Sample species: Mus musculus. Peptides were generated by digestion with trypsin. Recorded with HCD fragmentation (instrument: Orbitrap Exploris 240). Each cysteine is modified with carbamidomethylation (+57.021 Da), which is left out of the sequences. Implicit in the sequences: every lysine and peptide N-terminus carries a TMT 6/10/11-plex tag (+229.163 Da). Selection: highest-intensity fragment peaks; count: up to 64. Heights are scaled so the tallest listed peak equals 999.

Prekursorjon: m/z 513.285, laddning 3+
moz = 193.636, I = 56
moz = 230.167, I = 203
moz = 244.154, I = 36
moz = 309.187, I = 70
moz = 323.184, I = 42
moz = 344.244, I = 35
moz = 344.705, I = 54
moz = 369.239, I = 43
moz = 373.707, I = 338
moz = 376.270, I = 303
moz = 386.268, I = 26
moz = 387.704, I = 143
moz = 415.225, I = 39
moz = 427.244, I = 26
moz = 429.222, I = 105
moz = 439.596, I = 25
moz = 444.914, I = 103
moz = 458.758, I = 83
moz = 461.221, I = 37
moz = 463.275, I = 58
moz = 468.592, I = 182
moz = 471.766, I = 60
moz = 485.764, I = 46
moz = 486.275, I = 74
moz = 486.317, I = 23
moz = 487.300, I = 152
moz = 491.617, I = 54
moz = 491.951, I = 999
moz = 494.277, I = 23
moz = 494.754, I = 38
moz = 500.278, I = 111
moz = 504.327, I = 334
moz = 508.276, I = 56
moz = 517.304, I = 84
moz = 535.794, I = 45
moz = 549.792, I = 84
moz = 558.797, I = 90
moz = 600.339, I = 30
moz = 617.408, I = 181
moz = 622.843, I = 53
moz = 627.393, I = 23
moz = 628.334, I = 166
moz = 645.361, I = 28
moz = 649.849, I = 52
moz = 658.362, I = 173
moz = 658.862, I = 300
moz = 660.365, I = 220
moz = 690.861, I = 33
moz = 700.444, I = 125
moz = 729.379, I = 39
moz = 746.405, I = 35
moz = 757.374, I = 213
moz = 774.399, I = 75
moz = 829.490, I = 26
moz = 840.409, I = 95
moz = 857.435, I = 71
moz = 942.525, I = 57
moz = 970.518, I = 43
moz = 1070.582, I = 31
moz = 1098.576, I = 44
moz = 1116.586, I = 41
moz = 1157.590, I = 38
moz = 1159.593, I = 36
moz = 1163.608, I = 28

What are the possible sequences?
RMQEM[+15.9949]LQK
Chance of being right: 99%

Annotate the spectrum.
b1^2 193.64; cleaved tag 230.17; y2-NH3^2 244.15; b3^2 323.18; y1 376.27; b1 386.27; b4^2 387.70; b5^2 461.22; y2-H2O 486.32; y2-NH3 487.30; prec-CH4SO^3 491.95; b2-NH3 500.28; y2 504.33; b2 517.30; y3 617.41; b3-NH3 628.33; b3 645.36; y4-CH4SO 700.44; a4 746.41; b4-NH3 757.37; b4 774.40; y5-CH4SO 829.49; b5-CH4SO 857.44; b6-CH4SO 970.52; b7-CH4SO 1098.58

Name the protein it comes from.
Septin-5 (Septin5, Q9Z2Q6), residues 354 to 361.

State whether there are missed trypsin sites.
1, C-terminal to R1.